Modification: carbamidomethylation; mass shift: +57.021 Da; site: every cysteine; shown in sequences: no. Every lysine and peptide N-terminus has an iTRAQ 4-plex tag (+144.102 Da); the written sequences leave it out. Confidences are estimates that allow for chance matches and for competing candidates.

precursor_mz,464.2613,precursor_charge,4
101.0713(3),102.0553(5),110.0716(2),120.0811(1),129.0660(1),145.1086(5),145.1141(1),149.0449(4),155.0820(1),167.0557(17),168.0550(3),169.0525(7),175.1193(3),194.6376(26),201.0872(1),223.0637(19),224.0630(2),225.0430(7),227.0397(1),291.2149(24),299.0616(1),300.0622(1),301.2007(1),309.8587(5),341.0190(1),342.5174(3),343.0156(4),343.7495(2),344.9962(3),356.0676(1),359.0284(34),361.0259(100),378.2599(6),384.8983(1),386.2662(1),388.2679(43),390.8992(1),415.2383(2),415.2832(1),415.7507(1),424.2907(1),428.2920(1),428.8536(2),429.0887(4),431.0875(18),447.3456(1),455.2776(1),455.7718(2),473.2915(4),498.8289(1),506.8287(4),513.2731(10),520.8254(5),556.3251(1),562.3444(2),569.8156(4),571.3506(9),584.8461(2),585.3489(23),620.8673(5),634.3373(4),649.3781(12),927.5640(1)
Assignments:
ion	m/z
y1 +K	291.2149
y2 +P	388.2679
y2++	194.6376
b3++ +RKL	343.7495
b6++ +S[+79.9663]GD	513.2731
b6+++	342.5174
b7++ +L	569.8156
b8++ +E	634.3373
b4-H3PO4++	378.2599
b6-H3PO4	927.5640
b7-H3PO4++	520.8254
b8-H3PO4++	585.3489
b9-H3PO4++	620.8673
b10-H3PO4++	649.3781
Imm-E	102.0553
cleaved tag	145.1086
Peptide: RKLS[+79.9663]GDLEAGAPK
Match probability: 0.99
Close rivals: none found
Molecular formula: C69[13C]9H137N21[15N]3O25P; Cleavages seen: 6 of 12; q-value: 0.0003; Source protein: Treacle protein (Tcof1, O08784); Protein positions: 1188-1200

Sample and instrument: Species of origin: Mus musculus. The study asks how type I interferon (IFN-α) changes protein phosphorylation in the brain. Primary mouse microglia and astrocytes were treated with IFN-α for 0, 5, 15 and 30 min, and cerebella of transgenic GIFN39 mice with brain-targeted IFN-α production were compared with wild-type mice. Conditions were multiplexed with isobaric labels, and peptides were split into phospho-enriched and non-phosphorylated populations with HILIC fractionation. Sample details: material: primary astrocytes; extract: singly phosphorylated peptides; fraction: 2. The protease here was trypsin. The data come from Q Exactive.